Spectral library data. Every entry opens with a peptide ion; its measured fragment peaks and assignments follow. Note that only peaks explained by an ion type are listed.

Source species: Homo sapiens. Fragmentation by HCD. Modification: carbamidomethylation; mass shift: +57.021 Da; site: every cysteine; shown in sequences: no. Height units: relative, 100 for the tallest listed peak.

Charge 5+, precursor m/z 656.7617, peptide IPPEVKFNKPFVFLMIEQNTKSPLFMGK
129.10; 100.0 (y1-H2O)
812.41; 78.2 (y14++)
204.13; 66.8 (y2)
183.15; 63.8 (a2)
690.35; 56.2 (y12++)
120.08; 55.4 (imm F)
227.10; 55.1 (int PE)
692.38; 54.8 (y6)
779.41; 49.8 (y7)
147.11; 45.5 (y1)
746.89; 42.9 (y13++)
211.14; 42.4 (b2)
335.17; 38.4 (y3)
482.24; 33.3 (y4)
245.13; 28.9 (int PF)
1122.59; 28.0 (y10)
772.94; 27.8 (b13++ 13C)
868.96; 26.2 (y15++)
772.44; 26.0 (b13++)
261.16; 25.6 (int FL)
907.50; 21.2 (y8)
324.15; 20.4 (int PPE)
992.02; 17.2 (y17++)
358.21; 17.2 (int LMI)
491.27; 16.8 (int PFVF)
326.17; 16.3 (int PEV)
344.20; 15.8 (int PFV)
ID confidence: confident

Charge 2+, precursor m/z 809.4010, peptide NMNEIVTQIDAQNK
246.09; 100.0 (b2)
489.18; 88.8 (b4)
917.47; 88.3 (y8)
1016.54; 74.8 (y9)
460.25; 68.9 (y4)
244.09; 65.9 (int NE)
218.10; 61.8 (a2)
575.28; 60.5 (y5)
357.18; 48.0 (int NEI)
688.36; 42.2 (y6)
1129.62; 40.8 (y10)
360.13; 39.5 (b3)
343.11; 36.1 (b3-NH3)
261.16; 34.6 (y2)
372.19; 25.3 (y3-NH3)
816.42; 24.0 (y7)
389.21; 23.0 (y3)
375.13; 22.8 (int MNE)
229.06; 21.9 (b2-NH3)
472.15; 21.1 (b4-NH3)
129.10; 19.1 (y1-H2O)
230.11; 18.9 (int TQ)
1258.67; 18.2 (y11)
226.08; 18.0 (int NE-H2O)
311.17; 17.9 (int VTQ-H2O)
371.20; 16.6 (y3-H2O)
329.18; 16.5 (int VTQ)
799.39; 16.1 (y7-NH3)
147.11; 15.2 (y1)
442.26; 13.6 (int IVTQ)
1372.70; 13.2 (y12)
602.26; 12.4 (b5)
461.18; 12.3 (a4)
216.10; 11.6 (int NE-CO)
339.17; 11.5 (int NEI-H2O)
458.22; 10.3 (int TQID)
343.20; 8.6 (int TQI)
315.13; 7.9 (int DAQ)
244.13; 7.8 (y2-NH3)
574.26; 7.8 (a5)
443.22; 7.5 (y4-NH3)
ID confidence: confident